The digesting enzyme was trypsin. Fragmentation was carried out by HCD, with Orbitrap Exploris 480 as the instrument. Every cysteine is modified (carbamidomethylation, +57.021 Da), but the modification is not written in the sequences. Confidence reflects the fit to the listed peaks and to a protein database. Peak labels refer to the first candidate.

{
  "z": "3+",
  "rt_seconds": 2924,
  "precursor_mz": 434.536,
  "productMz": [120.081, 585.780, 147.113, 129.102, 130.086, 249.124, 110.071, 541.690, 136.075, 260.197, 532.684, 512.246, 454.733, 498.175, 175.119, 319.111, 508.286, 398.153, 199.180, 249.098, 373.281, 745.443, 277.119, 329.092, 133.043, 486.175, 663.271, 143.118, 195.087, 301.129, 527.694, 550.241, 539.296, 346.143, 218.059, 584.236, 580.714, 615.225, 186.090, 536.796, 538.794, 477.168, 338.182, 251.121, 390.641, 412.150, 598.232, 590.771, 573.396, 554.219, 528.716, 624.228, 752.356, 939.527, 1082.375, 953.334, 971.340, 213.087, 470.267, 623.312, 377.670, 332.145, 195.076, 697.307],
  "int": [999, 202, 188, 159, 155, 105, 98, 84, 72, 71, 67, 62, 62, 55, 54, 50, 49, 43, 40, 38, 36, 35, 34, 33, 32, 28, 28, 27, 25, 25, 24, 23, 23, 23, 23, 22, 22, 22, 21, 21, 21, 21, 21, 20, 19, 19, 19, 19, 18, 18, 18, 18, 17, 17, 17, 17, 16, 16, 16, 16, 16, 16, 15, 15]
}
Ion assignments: y1 (175.119), y2 (338.182), y4 (508.286), y5 (623.312), y6 (752.356), y7^2+ (454.733), y8^2+ (512.246), y9^2+ (585.780), b4 (550.241), a2 (251.121), immonium F (120.081), immonium Y (136.075)
ID: MFDREDGLYR (confidence 0.99)
Formula: C56H84N16O18S
Theoretical neutral mass: 1300.5870 Da
Share of listed intensity explained: 44%
Backbone bonds with an ion: 8 of 9
Order not shown by the fragments: G7-L8